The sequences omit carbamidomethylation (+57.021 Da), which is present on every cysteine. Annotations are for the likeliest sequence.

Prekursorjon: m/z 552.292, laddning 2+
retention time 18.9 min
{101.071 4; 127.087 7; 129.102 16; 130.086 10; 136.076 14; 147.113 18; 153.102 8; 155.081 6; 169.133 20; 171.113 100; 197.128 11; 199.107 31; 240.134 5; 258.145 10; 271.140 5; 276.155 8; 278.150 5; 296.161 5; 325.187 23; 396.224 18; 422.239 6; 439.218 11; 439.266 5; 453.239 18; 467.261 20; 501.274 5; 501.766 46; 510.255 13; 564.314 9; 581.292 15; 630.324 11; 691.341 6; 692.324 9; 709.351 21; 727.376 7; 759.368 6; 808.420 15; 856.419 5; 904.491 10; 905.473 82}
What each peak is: 101.071 (imm. Q); 129.102 (y1-H2O); 130.086 (y1-NH3); 136.076 (imm. Y); 147.113 (y1); 169.133 (internal PV-CO); 171.113 (a2); 197.128 (internal PV); 199.107 (b2); 258.145 (y2-H2O); 271.140 (internal QAA); 276.155 (y2); 278.150 (b3-H2O); 296.161 (b3); 325.187 (internal PVQ); 396.224 (internal PVQA); 422.239 (internal PPVQ); 439.218 (y3); 453.239 (y8++); 467.261 (internal PVQAA); 501.766 (y9++); 510.255 (y4); 564.314 (internal PPVQAA); 581.292 (y5); 630.324 (internal PVQAAY); 692.324 (y6-NH3); 709.351 (y6); 808.420 (y7); 905.473 (y8)
Proposed peptide: TPPVQAAYQ[+0.9840]K, probability 99%
Modifications: deamidation on Q9
Formula: C50H78N12O16
Monoisotopic mass: 1102.5659 Da
Explained intensity: 89%
Cleavages seen: 9 of 9

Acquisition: The analysed material came from Homo sapiens. Experimental condition: clinical group: histologically normal; time: adult; material: lung; extract: basic reversed-phase peptide fractionation; method: basic reversed-phase fractionation, LTQ Orbitrap Velos; fraction: 11. Method used for fragmentation: HCD.